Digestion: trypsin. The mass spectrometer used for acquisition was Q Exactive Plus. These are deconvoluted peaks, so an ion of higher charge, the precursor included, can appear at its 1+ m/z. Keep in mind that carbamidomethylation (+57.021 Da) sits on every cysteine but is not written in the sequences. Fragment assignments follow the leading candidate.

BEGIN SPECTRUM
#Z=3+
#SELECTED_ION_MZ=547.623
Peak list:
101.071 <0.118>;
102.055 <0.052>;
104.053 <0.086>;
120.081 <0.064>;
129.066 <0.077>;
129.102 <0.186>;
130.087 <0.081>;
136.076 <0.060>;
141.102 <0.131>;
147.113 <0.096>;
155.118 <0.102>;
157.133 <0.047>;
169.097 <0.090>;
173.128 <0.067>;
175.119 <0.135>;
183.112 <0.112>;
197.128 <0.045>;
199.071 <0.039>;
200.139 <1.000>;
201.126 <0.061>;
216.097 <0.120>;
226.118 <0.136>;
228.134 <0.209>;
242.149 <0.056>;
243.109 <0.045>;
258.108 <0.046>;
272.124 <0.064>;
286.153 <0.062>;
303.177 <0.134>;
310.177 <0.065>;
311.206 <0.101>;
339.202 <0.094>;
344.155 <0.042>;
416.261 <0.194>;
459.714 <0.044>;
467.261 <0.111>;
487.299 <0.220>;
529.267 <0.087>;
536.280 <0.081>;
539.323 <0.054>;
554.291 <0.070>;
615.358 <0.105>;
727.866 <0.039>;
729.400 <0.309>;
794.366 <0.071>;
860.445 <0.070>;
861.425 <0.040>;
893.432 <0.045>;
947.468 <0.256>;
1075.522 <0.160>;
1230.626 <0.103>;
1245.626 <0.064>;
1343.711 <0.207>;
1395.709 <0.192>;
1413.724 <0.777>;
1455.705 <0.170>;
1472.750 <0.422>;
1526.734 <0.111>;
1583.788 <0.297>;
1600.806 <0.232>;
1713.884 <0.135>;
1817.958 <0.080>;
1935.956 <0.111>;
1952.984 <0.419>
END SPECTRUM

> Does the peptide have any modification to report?
No.

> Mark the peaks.
175.119 = y1 +R, 303.177 = y2 +Q, 416.261 = y3 +L, 487.299 = y4 +A, 615.358 = y5 +Q, 729.400 = y6 +N, 860.445 = y7 +M, 947.468 = y8 +S, 1075.522 = y9 +Q, 1245.626 = y11 +GL, 1413.724 = y13 +PA, 228.134 = b2 +NI, 286.153 = y2-NH3, 529.267 = y9-H2O++, 1395.709 = y13-H2O, 200.139 = a2, 129.066 = internal AG, 141.102 = internal PA-CO, 169.097 = internal PA, 216.097 = internal QS, 226.118 = internal PAG, 242.149 = internal LQ, 243.109 = internal NQ, 339.202 = internal IPAG, 467.261 = internal PAGLQ, 554.291 = internal PAGLQS, 101.071 = Imm-Q, 104.053 = Imm-M

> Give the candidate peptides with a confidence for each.
NIPAGLQSMNQALQR (prob. 99%)

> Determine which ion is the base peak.
The peak at m/z 200.139 belongs to a2, i.e. the first 2 residues (NI), charge 1+, minus CO.

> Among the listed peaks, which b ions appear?
b2.